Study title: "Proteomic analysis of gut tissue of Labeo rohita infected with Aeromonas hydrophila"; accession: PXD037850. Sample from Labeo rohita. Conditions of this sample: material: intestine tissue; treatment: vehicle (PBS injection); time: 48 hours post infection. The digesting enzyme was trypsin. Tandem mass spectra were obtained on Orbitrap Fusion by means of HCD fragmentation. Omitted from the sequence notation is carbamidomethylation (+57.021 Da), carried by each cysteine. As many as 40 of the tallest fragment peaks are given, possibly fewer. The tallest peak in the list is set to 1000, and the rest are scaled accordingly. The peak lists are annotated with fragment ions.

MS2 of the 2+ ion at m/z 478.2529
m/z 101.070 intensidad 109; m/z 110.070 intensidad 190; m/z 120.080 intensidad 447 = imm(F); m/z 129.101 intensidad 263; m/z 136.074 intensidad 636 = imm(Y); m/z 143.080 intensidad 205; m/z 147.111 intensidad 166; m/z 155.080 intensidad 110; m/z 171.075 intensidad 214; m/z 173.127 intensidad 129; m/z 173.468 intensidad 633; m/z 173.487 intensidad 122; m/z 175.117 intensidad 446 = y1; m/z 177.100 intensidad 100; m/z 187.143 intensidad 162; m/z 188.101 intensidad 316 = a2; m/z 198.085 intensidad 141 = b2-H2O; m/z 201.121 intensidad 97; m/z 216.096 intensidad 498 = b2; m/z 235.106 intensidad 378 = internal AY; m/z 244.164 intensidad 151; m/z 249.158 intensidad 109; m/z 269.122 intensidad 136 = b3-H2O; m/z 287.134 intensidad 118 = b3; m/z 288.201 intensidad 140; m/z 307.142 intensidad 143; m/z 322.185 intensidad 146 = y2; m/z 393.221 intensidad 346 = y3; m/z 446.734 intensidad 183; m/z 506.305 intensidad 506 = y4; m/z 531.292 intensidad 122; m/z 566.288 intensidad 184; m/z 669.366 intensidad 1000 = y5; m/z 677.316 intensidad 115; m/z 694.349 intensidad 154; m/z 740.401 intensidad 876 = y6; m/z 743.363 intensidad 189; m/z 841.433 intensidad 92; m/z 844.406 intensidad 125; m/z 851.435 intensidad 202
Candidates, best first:
1. NTAYLAFR (confidence 99%)
Modified residues: none; Mass error: -1.1 ppm; Cleavages seen: 6 of 7; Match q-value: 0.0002